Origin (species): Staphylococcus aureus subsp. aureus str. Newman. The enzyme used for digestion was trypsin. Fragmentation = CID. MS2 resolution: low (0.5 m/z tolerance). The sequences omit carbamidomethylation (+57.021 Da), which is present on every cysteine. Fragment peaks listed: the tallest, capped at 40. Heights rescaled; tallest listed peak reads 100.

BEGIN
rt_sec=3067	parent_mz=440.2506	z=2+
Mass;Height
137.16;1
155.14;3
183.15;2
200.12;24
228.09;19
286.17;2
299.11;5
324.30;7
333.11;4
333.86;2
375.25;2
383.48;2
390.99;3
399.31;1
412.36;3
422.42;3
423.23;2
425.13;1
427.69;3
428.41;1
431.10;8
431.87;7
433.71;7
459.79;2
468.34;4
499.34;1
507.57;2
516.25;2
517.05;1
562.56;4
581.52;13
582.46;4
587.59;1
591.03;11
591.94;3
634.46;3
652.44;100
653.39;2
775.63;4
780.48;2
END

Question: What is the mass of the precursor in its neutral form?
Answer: Applying (m/z − 1.00728) × 2 yields 878.487 Da.

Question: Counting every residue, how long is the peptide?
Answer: 8 residues.

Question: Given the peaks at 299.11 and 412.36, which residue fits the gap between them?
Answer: The match is leucine or isoleucine (L/I): gap 113.25, residue mass 113.08.

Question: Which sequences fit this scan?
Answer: NIALSYAK
Match probability: 99%
Runners-up: none in contention

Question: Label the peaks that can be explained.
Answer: 200.12 (a_2 or y_2-H2O) | 228.09 (b_2) | 299.11 (b_3) | 383.48 (y_7(2+)) | 412.36 (b_4) | 468.34 (y_4) | 581.52 (y_5) | 582.46 (y_5 iso1) | 652.44 (y_6) | 653.39 (y_6 iso1)

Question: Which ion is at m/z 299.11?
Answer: At m/z 299.11: b_3, corresponding to the first 3 residues (NIA), charge 1+.